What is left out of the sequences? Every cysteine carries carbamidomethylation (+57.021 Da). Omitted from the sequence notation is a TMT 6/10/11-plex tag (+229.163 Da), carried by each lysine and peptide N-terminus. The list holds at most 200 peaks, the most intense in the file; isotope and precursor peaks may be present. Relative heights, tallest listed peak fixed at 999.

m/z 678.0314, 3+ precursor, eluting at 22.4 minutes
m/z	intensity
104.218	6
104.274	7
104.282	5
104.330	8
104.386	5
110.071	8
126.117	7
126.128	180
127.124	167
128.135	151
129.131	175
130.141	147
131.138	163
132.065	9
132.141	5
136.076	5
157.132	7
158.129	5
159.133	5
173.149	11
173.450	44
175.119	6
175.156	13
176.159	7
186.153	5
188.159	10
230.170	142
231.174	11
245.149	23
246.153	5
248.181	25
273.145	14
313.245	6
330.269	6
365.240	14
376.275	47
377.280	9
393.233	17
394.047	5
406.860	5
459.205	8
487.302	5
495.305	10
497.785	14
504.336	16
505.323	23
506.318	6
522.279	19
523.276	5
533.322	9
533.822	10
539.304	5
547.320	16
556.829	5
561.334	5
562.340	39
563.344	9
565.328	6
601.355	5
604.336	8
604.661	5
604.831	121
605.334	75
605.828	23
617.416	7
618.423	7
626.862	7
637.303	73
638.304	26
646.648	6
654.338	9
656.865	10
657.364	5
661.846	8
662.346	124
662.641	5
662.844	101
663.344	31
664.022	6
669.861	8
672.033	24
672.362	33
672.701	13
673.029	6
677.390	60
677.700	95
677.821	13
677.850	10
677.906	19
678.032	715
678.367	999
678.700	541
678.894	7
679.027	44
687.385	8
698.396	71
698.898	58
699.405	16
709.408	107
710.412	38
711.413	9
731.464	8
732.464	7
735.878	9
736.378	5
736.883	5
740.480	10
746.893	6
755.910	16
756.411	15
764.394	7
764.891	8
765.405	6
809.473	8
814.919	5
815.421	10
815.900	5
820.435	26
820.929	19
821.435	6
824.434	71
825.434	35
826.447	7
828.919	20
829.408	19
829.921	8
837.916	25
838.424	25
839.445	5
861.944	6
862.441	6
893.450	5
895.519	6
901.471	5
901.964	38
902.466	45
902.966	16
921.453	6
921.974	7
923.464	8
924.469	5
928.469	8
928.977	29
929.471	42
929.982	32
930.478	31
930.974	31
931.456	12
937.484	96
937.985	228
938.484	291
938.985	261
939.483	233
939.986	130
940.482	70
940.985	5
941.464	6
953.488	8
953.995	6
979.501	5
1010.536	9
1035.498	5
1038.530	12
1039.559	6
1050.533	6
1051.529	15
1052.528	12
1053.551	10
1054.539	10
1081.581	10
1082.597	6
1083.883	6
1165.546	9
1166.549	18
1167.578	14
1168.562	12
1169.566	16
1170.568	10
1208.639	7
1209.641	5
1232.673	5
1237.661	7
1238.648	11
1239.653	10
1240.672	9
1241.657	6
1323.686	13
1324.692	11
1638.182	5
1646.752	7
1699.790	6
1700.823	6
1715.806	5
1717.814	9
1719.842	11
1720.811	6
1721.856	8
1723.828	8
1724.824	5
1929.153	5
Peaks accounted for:
| m/z | ion |
|---|---|
| 376.275 | y1 |
| 505.323 | y2 |
| 562.340 | y3 |
| 709.408 | y4 |
| 824.434 | y5 |
| 1038.530 | y7 |
| 698.396 | y8(2+) |
| 755.910 | y9(2+) |
| 820.435 | y10(2+) |
| 393.233 | b1 |
| 522.279 | b2 |
| 637.303 | b3 |
| 497.785 | b4(2+) |
| 547.320 | b5(2+) |
| 604.831 | b6(2+) |
| 1323.686 | b7 |
| 662.346 | b7(2+) |
| 735.878 | b8(2+) |
| 764.394 | b9(2+) |
| 828.919 | b10(2+) |
| 487.302 | y2-18 |
| 921.453 | y6-18 |
| 365.240 | a1 |
| 672.033 | precursor-18(3+) |
| 678.032 | precursor(3+) |
| 687.385 | int(DKVD) |
| 136.076 | imm. Y |
| 230.170 | tag ion |
| 126.117 | reporter ion |
| 126.128 | reporter ion |
| 127.124 | reporter ion |
| 128.135 | reporter ion |
| 129.131 | reporter ion |
| 130.141 | reporter ion |
| 131.138 | reporter ion |
| 132.141 | reporter ion iso1 |
| 231.174 | tag ion iso1 |
| 377.280 | y1 iso1 |
| 563.344 | y3 iso1 |
| 605.334 | b6(2+) iso1 |
| 638.304 | b3 iso1 |
| 662.844 | b7(2+) iso1 |
| 663.344 | b7(2+) iso2 |
| 672.362 | precursor-18(3+) iso1 |
| 672.701 | precursor-18(3+) iso2 |
| 678.367 | precursor(3+) iso1 |
| 678.700 | precursor(3+) iso2 |
| 698.898 | y8(2+) iso1 |
| 699.405 | y8(2+) iso2 |
| 710.412 | y4 iso1 |
| 711.413 | y4 iso2 |
| 736.378 | b8(2+) iso1 |
| 736.883 | b8(2+) iso2 |
| 756.411 | y9(2+) iso1 |
| 764.891 | b9(2+) iso1 |
| 820.929 | y10(2+) iso1 |
| 821.435 | y10(2+) iso2 |
| 825.434 | y5 iso1 |
| 1324.692 | b7 iso1 |
First choice: YEDKVDDFGEK, probability 0.99
Mods: only the fixed ones
Chemical formula: C83[13C]12H145N16[15N]3O29
Mass error: -2.2 ppm
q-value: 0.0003

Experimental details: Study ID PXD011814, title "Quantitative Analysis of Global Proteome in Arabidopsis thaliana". Sample origin: Arabidopsis thaliana. Liquid nitrogen grinding, urea lysis, TCA precipitation, trypsin digestion, TMT 6-plex labelling, high pH RP-HPLC into 18 fractions, nanoLC-MS/MS on Q Exactive with EASY-nLC 1000. Sample conditions: material: seedling. The proteins underwent trypsin digestion. Peptides were fragmented with HCD and the spectra were recorded on Q Exactive.